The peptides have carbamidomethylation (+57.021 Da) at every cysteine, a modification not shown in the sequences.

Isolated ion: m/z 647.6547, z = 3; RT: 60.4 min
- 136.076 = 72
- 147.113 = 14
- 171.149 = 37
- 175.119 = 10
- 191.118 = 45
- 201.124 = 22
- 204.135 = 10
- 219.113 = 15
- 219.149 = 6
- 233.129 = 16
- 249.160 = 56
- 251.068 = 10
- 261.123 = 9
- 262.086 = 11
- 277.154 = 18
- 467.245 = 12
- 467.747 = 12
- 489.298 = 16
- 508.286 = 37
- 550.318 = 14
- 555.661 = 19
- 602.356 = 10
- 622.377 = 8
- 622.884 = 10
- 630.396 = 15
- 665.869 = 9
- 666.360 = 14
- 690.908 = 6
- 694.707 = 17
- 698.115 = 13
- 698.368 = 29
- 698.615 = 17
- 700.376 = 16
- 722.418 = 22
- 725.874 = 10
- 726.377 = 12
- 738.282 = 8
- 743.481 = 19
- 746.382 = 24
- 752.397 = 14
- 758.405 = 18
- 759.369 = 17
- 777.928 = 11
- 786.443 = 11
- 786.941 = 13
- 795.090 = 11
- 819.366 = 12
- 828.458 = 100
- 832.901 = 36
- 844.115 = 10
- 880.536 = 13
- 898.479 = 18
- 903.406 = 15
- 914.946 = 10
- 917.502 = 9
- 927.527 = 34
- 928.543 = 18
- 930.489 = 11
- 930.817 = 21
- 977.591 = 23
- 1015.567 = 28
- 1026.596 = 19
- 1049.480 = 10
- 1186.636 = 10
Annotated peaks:
- 147.113: y_1 +K
- 204.135: y_2 +G
- 602.356: y_5 +RLE
- 828.458: y_7 +PE
- 927.527: y_8 +V
- 1026.596: y_9 +V
- 1186.636: y_10 +C
- 759.369: y_13++ +DDT
- 832.901: y_14++ +F
- 277.154: b_2 +LY
- 249.160: a_2
- 136.076: immonium Y
Putative IDs:
1. LYFDDTCVVPERLEGK, probability 99%
Explained intensity: 33% | Protein match: ETS translocation variant 5 (ETV5, P41161) | Protein positions: 333-348 | Taxon: Homo sapiens | Residues whose order the peaks leave open: L1-Y2, D4-T6, P10-E11, R12-E14

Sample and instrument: The sample was prepared from Homo sapiens. Conditions of this sample: strain: U2OS; treatment: hydroxyurea; time: 24 h; extract: His10-SUMO-2 conjugate purification (denaturing). Cleavage enzyme: trypsin. Fragmented using HCD.